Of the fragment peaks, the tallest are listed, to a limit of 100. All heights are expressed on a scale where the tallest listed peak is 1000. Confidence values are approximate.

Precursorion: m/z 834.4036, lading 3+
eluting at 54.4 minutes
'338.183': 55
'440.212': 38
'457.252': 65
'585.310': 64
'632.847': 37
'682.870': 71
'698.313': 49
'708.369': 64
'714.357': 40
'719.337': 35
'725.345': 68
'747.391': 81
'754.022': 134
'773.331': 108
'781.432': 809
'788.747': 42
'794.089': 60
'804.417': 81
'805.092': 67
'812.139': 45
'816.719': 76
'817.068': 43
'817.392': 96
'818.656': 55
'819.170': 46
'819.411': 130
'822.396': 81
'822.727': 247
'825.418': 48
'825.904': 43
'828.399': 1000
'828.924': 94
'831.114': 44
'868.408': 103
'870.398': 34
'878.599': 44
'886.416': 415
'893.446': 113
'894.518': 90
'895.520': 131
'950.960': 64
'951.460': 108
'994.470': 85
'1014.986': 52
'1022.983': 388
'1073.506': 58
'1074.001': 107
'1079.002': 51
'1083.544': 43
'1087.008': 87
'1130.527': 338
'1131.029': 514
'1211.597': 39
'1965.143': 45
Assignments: 338.183 y2 +YR; 708.369 y5 +LQE; 682.870 y11 2+; 747.391 y12 2+ +E; 828.924 y13 2+ +Y; 893.446 y14 2+ +E; 950.960 y15 2+ +D; 994.470 y16 2+ +S; 1022.983 y17 2+ +G; 1087.008 y18 2+ +Q; 1130.527 y19 2+ +S; 754.022 y19 3+; 804.417 y6-NH3; 440.212 b4-NH3; 698.313 b7-H2O; 1073.506 b19-H2O 2+; 1074.001 b19-NH3 2+; 828.399 precursor-H2O 3+; 951.460 y15 2+ 13C; 1131.029 y19 2+ 13C
Peptide: QLSQGSDEYETTRGQILQEYR
Probability correct: 99%
Chemical formula: C105H165N31O40
Error: +2.4 ppm
Matched intensity: 51%
Species: Mus musculus
Observed mass: 2500.189 Da
Residues the ladder does not order: Q1-L2, T11-I16, L17-E19, Y20-R21

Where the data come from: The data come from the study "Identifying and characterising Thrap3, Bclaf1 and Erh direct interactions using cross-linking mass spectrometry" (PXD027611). Sample species: Mus musculus. Conditions of this sample: strain: mouse embryonic stem cells; material: nuclear extract; treatment: DSSO cross-linking; extract: anti-ARID1A immunoprecipitation, high-pH reversed-phase fractionated. The proteins had been digested by trypsin. The fragmentation method was CID, and the measurements were made on Orbitrap Fusion Lumos.